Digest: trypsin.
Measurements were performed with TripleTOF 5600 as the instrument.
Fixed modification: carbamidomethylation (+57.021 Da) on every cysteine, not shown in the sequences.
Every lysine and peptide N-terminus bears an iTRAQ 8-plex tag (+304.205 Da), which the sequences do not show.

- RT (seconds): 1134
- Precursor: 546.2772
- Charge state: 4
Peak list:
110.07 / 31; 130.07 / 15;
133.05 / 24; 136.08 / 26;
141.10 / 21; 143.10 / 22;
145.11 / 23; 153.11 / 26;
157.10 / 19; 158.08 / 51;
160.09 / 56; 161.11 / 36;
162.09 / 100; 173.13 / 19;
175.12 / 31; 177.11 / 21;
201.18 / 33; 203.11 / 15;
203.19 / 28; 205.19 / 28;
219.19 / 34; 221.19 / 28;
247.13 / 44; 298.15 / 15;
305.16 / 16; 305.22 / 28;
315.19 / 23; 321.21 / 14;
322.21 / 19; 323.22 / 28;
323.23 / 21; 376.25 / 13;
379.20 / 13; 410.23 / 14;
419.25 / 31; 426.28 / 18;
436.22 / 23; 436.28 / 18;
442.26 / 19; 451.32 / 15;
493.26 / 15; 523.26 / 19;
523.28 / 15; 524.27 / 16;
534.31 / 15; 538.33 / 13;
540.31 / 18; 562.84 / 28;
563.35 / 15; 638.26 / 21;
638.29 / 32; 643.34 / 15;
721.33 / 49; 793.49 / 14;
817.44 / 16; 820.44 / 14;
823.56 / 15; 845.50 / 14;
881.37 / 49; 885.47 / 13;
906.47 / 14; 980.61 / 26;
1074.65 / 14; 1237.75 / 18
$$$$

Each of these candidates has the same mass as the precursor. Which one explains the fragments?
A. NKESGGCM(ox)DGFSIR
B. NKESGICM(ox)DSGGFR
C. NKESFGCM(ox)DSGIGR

Option B. A count of matched b and y ions gives 6 for A, 11 for B and 5 for C.

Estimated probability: 99%
Peak identities:
638.29	y6
175.12	y1
419.25	b1
562.84	b5^2+
980.61	b3
436.22	y4
523.26	y5
426.28	b2^2+
1237.75	b6
305.16	y2-NH3
534.31	b4^2+
823.56	a2
379.20	y3